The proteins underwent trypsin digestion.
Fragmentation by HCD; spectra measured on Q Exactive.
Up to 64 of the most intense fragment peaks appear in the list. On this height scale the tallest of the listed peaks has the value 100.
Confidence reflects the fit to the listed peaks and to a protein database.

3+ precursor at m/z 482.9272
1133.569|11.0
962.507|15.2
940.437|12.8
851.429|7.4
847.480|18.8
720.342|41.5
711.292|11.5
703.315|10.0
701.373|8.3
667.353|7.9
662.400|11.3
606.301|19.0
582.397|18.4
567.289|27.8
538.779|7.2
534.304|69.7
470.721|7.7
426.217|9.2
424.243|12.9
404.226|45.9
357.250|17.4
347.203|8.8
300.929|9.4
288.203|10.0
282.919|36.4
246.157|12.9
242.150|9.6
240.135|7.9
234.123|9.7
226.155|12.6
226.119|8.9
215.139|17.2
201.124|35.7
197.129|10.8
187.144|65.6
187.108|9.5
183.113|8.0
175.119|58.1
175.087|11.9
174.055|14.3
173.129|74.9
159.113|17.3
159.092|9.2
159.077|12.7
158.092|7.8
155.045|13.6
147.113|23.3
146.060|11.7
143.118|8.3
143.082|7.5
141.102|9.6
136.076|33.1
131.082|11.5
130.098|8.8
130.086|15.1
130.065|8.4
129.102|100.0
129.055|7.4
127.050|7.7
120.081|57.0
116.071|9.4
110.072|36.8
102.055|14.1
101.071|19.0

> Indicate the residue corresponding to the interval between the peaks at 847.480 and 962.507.
Taking the difference yields 115.027, in agreement with asparagine (N) with deamidation, residue mass 115.027.

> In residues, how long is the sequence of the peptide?
Residues: 13.

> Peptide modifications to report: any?
Affirmative: deamidation on N6.

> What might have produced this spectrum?
  ISIGNN(+0.98)GQKPVYR (confidence 98%)

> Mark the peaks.
173.13,a2
534.30,y4
175.12,y1
201.12,b2
136.08,immonium Y
567.29,y10++
101.07,immonium Q
847.48,y7
962.51,y8
424.24,y7++
662.40,y5
1133.57,y10
183.11,b2-H2O
667.35,y12++
158.09,y1-NH3
538.78,y9++

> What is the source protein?
RNA polymerase-associated protein Rtf1 (Rtf1, Q9W261), residues 464 to 476; the same sequence is also encoded elsewhere (other genes: 1).

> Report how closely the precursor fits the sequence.
Expected m/z 482.9282; deviation -2.0 ppm.

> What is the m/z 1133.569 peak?
It is y10 at m/z 1133.569: the last 10 residues (GNNGQKPVYR), charge 1+.